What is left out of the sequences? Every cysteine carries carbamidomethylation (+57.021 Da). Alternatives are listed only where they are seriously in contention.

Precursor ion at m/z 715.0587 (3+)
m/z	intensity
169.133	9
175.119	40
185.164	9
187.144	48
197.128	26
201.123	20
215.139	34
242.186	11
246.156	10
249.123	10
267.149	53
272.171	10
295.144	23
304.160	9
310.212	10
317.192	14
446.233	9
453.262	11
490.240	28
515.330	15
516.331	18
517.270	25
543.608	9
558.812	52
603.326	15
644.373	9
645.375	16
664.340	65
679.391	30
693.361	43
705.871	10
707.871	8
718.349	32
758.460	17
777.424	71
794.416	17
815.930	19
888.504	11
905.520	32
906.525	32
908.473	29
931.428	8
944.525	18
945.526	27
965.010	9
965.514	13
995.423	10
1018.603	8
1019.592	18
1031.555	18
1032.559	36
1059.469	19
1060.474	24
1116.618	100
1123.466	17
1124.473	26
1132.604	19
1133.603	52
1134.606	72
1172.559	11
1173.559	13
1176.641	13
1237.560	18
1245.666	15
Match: LTLGQGNTLEPPKDLFFPR, confident, 99%
Modifications: none; Chemical formula: C99H155N25O28; Calculated mass: 2142.1473 Da; Mass error: +3.2 ppm; Share of listed intensity explained: 30%; Backbone bonds with an ion: 9 of 18; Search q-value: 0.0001
Peak assignments: y9 1116.618, y9 2+ 558.812, a2 187.144, y1 175.119, b2 215.139, y5 679.391, y16 2+ 908.473, b2-H2O 197.128, y14 2+ 815.930, y6 794.416, y10 1245.666, y17 2+ isotope 965.514, y2 272.171, b3-H2O 310.212, y17 2+ 965.010

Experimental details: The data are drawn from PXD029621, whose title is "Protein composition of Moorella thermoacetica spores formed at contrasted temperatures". The sample originates from Moorella thermoacetica ATCC 39073. Recorded for this sample: strain: ATCC 39073; material: spores; treatment: sporulation at 55 °C; medium: meat liver agar; extract: total spore protein extract. The enzyme used for digestion was trypsin. Fragmentation: HCD; instrument: Exactive Plus.